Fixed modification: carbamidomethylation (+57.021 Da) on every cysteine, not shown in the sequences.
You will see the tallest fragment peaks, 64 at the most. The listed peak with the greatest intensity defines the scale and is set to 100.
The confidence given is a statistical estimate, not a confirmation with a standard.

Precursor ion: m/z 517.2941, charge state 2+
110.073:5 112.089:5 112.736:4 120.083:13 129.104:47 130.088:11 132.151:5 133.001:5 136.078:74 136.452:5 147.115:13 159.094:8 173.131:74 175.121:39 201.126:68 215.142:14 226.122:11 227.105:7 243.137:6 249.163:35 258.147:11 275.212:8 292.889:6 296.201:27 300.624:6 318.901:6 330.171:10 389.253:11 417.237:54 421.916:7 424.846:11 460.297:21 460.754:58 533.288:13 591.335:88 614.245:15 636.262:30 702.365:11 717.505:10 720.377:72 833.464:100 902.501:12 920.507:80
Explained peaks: y1 = 147.115, y2 = 275.212, y3 = 389.253, y4 = 460.297, y5 = 591.335, y6 = 720.377, y7 = 833.464, y7^2 = 417.237, y8 = 920.507, y8^2 = 460.754, b2 = 201.126, y1-18 = 129.104, y1-17 = 130.088, y6-18 = 702.365, b3-18 = 296.201, a2 = 173.131, int(LE-28) = 215.142, int(LE) = 243.137, int(SLE) = 330.171
Candidate: LSLEMANKK, probability 0.99
PTMs: none
Error: +9.6 ppm
Bond coverage: 8 of 8
Taxon: Homo sapiens

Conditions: Sample species: Homo sapiens. The method of fragmentation was HCD.